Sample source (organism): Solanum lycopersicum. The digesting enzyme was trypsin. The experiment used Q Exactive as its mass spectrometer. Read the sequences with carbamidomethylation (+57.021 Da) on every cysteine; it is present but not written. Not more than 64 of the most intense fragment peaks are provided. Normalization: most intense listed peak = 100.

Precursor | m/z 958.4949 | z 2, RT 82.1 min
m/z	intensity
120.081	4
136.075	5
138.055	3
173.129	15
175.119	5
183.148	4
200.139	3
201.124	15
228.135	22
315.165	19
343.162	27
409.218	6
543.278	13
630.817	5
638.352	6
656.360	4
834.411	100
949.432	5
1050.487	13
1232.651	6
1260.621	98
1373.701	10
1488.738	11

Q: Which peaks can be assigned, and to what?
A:
- 175.119: y1 +R
- 409.218: y3 +SF
- 834.411: y7
- 949.432: y8 +D
- 1050.487: y9 +T
- 1260.621: y11 +PI
- 630.817: y11²⁺
- 1373.701: y12 +L
- 1488.738: y13 +D
- 201.124: b2 +TV
- 315.165: b3 +N
- 543.278: b5 +LD
- 656.360: b6 +L
- 638.352: b6-H2O
- 173.129: a2
- 200.139: int(NL-CO)
- 228.135: int(NL)
- 343.162: int(NLD)
- 120.081: imm. F

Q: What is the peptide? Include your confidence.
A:
1) TVNLDLPITDPQAESFR [99%]

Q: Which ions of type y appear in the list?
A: y1, y3, y7, y8, y9, y11, y12 and y13.

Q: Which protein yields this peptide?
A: N-acetyltransferase domain-containing protein (LOC101258115, A0A3Q7IMH8), residues 111 to 127.